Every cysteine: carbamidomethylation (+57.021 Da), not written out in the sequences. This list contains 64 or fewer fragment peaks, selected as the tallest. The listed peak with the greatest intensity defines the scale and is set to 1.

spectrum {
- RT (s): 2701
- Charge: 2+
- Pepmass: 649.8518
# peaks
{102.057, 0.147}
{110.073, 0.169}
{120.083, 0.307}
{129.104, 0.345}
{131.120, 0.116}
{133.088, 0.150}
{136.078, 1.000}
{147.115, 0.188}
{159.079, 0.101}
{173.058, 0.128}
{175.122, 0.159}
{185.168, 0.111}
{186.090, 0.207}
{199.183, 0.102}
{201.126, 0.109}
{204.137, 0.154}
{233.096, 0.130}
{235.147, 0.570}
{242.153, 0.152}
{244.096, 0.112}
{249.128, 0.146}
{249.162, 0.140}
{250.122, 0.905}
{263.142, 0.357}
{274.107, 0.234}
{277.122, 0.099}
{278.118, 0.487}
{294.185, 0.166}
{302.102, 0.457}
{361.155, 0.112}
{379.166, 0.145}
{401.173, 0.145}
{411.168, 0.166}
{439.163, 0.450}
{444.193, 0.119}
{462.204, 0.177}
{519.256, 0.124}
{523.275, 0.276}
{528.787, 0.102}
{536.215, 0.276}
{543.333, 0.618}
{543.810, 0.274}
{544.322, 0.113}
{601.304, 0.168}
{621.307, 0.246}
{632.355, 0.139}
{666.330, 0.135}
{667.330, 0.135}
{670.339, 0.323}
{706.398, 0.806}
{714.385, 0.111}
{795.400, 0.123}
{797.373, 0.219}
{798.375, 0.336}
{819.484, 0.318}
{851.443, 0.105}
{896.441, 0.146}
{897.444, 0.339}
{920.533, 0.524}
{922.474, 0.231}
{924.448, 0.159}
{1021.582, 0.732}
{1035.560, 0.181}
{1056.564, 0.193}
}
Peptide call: NYTTIYPIASR
Posterior probability: 0.99
Modified residues: none | Formula: C59H91N15O18 | Precursor error: +17.2 ppm | Explained intensity: 37%
Annotated peaks: 136.078 Y immonium | 250.122 a2 | 706.398 y6 | 1021.582 y9 | 543.333 y5 | 920.533 y8 | 278.118 b2 | 819.484 y7 | 462.204 b4-H2O | 175.122 y1 | 379.166 b3 | 361.155 b3-H2O
Probably co-isolated: DGEVVMFENTR (2+, m/z 648.81): 173.058 b2 | 302.102 b3 | 401.173 b4 | 519.256 y4 | 666.330 y5 | 797.373 y6 | 896.441 y7

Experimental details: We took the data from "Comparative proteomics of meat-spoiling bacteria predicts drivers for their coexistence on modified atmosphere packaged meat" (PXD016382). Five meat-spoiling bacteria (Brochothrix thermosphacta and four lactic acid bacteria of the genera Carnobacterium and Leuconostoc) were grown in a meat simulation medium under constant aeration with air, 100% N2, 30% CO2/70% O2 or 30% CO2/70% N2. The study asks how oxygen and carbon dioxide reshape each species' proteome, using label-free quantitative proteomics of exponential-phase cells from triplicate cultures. Sample details: material: bacterial cells; medium: meat simulation medium; time: exponential growth phase. Peptides were produced with trypsin as the protease. Mass spectrometer: Q Exactive HF-X. Fragmentation method: HCD.